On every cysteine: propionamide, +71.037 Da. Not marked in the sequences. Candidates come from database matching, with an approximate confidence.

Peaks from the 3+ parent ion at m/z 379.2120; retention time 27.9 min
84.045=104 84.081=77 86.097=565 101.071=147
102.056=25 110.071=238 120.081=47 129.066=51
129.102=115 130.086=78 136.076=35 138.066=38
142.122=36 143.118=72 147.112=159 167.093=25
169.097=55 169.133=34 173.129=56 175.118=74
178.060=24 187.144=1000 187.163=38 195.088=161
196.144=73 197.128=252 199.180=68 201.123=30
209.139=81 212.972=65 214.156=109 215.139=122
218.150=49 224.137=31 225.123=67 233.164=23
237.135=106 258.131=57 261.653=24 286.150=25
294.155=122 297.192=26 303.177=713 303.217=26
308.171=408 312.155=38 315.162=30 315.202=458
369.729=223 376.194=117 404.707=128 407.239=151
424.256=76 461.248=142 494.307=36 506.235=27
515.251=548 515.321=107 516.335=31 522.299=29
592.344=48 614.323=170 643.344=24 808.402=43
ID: TLIGHVPDQR (99%)
Modified residues: none
Chemical formula: C49H82N16O15
Precursor error: -0.3 ppm
Share of listed intensity explained: 69%
Bond coverage: 7 of 9
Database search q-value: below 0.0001
Protein's organism: Bos taurus
Peak assignments: 84.045 -> imm(Q-17); 86.097 -> imm(L/I); 101.071 -> imm(Q); 110.071 -> imm(H); 167.093 -> internal GH-28; 175.118 -> y1; 187.144 -> a2; 195.088 -> internal GH; 197.128 -> b2-18; 209.139 -> internal HV-28; 215.139 -> b2; 237.135 -> internal HV; 258.131 -> y4^2; 261.653 -> b5^2; 286.150 -> y2-17; 294.155 -> internal GHV; 303.177 -> y2; 308.171 -> internal IGH; 312.155 -> internal VPD; 376.194 -> y6^2; 404.707 -> y7^2; 407.239 -> internal IGHV; 461.248 -> y8^2; 494.307 -> a5; 515.251 -> y4; 522.299 -> b5; 614.323 -> y5; 808.402 -> y7

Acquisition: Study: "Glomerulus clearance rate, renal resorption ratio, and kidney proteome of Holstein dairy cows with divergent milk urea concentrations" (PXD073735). Source species: Bos taurus. Sample conditions: strain: German Holstein; material: kidney cortex and medulla; medium: total mixed ration, 15% crude protein. Digestion was done with trypsin. These spectra were measured on Q Exactive HF.